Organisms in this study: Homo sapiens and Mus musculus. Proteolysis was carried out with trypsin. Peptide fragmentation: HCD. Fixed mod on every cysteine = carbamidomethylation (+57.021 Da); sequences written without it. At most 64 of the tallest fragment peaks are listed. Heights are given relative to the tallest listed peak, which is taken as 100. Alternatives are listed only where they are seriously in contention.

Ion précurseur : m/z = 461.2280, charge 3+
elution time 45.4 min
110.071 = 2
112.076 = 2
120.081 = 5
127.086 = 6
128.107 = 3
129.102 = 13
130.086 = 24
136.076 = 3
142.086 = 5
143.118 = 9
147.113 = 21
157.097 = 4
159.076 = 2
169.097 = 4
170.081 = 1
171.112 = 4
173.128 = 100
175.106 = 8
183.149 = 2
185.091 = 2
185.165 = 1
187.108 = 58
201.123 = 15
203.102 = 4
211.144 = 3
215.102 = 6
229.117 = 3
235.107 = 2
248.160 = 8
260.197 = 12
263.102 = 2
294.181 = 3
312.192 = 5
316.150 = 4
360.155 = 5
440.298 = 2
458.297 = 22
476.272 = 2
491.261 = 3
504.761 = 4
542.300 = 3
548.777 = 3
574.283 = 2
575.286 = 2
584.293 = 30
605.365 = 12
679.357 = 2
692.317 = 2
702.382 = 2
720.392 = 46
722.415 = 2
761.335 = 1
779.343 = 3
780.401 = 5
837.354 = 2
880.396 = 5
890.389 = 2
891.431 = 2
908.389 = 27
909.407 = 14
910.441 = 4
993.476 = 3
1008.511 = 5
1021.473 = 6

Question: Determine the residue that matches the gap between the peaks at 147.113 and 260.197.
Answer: The peaks are 113.084 apart, matching leucine or isoleucine (L/I) with residue mass 113.084.

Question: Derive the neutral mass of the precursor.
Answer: A neutral mass of 1380.662 Da follows from (m/z − 1.00728) × 3.

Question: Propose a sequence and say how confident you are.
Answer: DVADRWYSEIK
Reliability: 99%
Not ruled out: none

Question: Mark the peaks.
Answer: 147.113: y1 +K | 260.197: y2 +I | 476.272: y4 +SE | 491.261: y7(2+) +RWY | 548.777: y8(2+) +D | 584.293: y9(2+) +A | 215.102: b2 +DV | 129.102: y1-H2O | 130.086: y1-NH3 | 575.286: y9-H2O(2+) | 187.108: a2 | 136.076: imm(Y)
Probable second peptide in the scan: SIDFPLTK (2+), giving 201.123: b2 | 248.160: y2 | 316.150: b3 | 458.297: y4 | 605.365: y5 | 720.392: y6